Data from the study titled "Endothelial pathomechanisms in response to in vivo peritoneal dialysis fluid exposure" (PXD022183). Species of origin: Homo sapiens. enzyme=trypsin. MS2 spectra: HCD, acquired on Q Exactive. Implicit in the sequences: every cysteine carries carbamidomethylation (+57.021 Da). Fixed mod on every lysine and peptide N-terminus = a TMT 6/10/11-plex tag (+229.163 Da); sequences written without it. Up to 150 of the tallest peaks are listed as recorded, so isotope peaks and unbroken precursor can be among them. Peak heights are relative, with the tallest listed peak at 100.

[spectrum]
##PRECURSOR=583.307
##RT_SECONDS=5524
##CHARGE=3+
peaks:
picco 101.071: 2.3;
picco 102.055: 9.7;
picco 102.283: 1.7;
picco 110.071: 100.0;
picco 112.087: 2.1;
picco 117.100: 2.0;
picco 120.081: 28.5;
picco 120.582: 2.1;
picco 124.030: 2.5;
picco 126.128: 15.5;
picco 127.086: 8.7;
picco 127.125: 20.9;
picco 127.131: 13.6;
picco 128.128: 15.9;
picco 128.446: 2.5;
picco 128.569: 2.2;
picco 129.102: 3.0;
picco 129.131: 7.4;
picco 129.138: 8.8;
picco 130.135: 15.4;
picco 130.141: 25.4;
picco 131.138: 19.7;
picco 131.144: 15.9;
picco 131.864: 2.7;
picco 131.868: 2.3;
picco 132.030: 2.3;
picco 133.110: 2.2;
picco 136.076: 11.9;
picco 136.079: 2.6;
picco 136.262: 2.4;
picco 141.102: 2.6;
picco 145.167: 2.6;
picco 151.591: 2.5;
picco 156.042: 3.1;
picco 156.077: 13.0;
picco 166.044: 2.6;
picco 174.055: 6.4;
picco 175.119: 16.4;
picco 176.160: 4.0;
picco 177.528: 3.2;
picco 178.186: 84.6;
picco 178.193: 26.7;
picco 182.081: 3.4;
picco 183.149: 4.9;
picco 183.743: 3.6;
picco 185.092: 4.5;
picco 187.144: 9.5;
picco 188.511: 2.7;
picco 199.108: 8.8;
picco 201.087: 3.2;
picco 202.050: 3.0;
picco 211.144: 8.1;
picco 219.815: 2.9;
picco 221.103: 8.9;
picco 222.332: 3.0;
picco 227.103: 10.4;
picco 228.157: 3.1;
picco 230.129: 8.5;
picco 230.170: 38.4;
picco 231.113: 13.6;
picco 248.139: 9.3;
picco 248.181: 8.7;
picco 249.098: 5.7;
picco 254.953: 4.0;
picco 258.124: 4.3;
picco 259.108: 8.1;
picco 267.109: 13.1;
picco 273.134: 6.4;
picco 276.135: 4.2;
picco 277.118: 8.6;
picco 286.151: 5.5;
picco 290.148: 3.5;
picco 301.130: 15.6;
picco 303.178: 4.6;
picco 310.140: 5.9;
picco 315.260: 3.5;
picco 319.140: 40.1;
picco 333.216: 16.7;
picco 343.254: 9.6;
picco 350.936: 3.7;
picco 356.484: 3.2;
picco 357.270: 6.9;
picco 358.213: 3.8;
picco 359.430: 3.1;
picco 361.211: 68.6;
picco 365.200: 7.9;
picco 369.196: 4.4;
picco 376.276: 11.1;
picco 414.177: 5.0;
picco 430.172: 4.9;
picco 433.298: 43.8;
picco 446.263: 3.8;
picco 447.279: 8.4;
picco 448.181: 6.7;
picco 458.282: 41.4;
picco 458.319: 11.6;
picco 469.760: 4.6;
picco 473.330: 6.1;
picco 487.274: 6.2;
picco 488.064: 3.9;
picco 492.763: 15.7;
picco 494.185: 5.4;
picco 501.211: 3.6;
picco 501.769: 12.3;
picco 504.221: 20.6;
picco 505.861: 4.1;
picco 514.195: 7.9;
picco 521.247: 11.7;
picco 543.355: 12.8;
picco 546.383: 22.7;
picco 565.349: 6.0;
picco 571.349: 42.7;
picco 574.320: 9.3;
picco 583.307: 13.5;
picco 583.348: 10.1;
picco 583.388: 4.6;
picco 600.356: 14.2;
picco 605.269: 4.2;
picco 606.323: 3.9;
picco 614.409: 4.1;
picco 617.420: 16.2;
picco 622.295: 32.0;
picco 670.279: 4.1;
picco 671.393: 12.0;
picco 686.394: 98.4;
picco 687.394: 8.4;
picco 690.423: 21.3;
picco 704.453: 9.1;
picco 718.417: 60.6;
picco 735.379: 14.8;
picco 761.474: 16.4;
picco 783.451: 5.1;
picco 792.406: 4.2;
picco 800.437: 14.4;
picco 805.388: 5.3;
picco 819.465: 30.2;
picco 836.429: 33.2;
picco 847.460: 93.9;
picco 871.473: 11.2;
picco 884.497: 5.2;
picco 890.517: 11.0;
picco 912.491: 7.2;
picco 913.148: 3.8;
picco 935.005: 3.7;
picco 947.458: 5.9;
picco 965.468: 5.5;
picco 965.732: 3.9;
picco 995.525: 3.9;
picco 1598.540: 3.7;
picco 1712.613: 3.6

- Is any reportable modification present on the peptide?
  The answer is yes: dioxidation on W10.

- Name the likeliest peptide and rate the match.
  {"LDIDPETITW(diox)QR": 0.90}

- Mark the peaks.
  101.071 (immonium Q); 102.055 (immonium E); 112.087 (immonium R-NH3); 126.128 (tag reporter); 127.125 (tag reporter); 127.131 (tag reporter); 128.128 (tag reporter); 129.131 (tag reporter); 129.138 (tag reporter); 130.135 (tag reporter); 130.141 (tag reporter); 131.138 (tag reporter); 131.144 (tag reporter); 175.119 (y1); 230.170 (whole tag); 286.151 (y2-NH3); 303.178 (y2); 315.260 (a1); 343.254 (b1); 430.172 (internal-TW(diox)Q-H2O); 448.181 (internal-TW(diox)Q); 458.282 (b2); 504.221 (y3-NH3); 521.247 (y3); 583.307 (prec³⁺); 605.269 (y4-NH3); 622.295 (y4); 686.394 (b4); 687.394 (b4 M+1); 735.379 (y5); 783.451 (b5); 836.429 (y6); 884.497 (a6); 912.491 (b6); 947.458 (y7-H2O); 965.468 (y7); 995.525 (b7-H2O)

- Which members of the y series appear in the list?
  y1, y2, y3, y4, y5, y6 and y7.